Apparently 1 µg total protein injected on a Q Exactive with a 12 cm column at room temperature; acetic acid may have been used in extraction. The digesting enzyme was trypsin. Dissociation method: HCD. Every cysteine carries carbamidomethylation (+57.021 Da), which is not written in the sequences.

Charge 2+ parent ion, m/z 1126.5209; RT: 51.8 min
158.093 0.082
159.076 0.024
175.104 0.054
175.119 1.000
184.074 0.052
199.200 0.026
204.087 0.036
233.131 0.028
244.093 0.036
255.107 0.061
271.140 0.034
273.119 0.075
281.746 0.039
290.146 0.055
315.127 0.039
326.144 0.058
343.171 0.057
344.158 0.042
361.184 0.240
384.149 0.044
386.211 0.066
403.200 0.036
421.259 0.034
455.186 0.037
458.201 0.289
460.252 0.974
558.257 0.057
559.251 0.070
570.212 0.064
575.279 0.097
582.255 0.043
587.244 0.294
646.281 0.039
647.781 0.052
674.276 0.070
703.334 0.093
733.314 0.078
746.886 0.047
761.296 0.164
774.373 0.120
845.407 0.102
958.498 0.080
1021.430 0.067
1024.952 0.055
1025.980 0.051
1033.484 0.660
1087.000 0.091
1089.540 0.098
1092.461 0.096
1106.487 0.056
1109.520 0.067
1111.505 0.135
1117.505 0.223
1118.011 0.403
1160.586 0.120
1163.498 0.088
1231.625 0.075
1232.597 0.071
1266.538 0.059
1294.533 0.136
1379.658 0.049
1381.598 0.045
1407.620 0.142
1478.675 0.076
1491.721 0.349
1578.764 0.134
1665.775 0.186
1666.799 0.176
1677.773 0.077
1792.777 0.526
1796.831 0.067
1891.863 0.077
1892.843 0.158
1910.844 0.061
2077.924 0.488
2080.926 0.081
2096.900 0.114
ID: ADRDESSPYAAMLAAQDVADR
Match confidence: very strong
Modified residues: none
Calculated monoisotopic mass: 2251.0175 Da
Intensity explained: 84%
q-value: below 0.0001
Stretches of unproven order: A1-D2, P8-Y9
Fragment ions: 175.119 (y1 +R); 290.146 (y2 +D); 361.184 (y3 +A); 460.252 (y4 +V); 575.279 (y5 +D); 703.334 (y6 +Q); 774.373 (y7 +A); 845.407 (y8 +A); 958.498 (y9 +L); 1089.540 (y10 +M); 1160.586 (y11 +A); 1231.625 (y12 +A); 1491.721 (y14 +PY); 1578.764 (y15 +S); 1665.775 (y16 +S); 1033.484 (y19²⁺ +RDE); 343.171 (b3 +ADR); 458.201 (b4 +D); 587.244 (b5 +E); 674.276 (b6 +S); 761.296 (b7 +S); 1021.430 (b9 +PY); 1092.461 (b10 +A); 1163.498 (b11 +A); 582.255 (b11²⁺); 1294.533 (b12 +M); 647.781 (b12²⁺); 1407.620 (b13 +L); 1478.675 (b14 +A); 1677.773 (b16 +AQ); 1792.777 (b17 +D); 1891.863 (b18 +V); 2077.924 (b20 +AD); 158.093 (y1-NH3); 273.119 (y2-NH3); 344.158 (y3-NH3); 558.257 (y5-NH3); 1892.843 (y18-NH3); 1024.952 (y19-NH3²⁺); 326.144 (b3-NH3); 570.212 (b5-NH3); 159.076 (a2); 559.251 (a5); 646.281 (a6); 733.314 (a7); 1266.538 (a12); 1117.505 (precursor-H2O²⁺); 1118.011 (precursor-NH3²⁺); 244.093 (internal-QD); 271.140 (internal-AAQ); 403.200 (internal-PYAA)